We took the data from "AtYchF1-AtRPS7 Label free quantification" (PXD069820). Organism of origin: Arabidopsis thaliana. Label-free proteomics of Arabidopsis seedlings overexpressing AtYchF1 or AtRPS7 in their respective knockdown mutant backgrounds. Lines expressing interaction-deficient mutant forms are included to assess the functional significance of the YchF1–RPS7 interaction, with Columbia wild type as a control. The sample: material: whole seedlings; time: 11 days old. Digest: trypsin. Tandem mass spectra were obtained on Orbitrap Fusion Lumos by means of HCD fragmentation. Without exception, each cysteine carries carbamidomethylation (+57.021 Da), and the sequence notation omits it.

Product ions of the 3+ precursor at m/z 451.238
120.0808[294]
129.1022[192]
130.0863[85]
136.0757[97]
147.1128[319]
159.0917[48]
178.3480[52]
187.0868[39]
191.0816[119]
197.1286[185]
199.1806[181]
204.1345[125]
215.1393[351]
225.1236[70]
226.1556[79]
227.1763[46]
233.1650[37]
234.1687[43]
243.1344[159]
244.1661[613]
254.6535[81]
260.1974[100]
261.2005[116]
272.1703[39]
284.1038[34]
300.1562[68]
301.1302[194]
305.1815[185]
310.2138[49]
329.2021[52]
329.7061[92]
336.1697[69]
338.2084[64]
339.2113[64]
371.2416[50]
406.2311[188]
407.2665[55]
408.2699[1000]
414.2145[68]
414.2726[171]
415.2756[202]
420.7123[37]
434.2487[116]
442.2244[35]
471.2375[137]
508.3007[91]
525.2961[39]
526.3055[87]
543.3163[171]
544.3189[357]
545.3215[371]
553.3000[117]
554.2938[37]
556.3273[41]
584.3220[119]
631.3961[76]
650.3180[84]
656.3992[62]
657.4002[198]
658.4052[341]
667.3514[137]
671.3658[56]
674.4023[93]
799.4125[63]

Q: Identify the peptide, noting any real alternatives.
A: YHLGLTNFTTGK, confident

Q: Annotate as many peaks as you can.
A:
y(1)	147.1128
y(2)	204.1345
y(3)	305.1815
y(4)	406.2311
y(5)	553.3000
b(2)	301.1302
b(3)	414.2145
b(4)	471.2375
b(5)	584.3220
b(7)	799.4125
y(1)-18	129.1022
y(1)-17	130.0863
y(6)-17	650.3180
a(5)	556.3273
F immonium	120.0808
Y immonium	136.0757

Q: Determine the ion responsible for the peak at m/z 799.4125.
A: The signal at m/z 799.4125 is annotated b(7): the first 7 residues (YHLGLTN), charge 1+.

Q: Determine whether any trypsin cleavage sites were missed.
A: None present.

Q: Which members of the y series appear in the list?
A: y1, y2, y3, y4 and y5.

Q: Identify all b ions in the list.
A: b2, b3, b4, b5 and b7.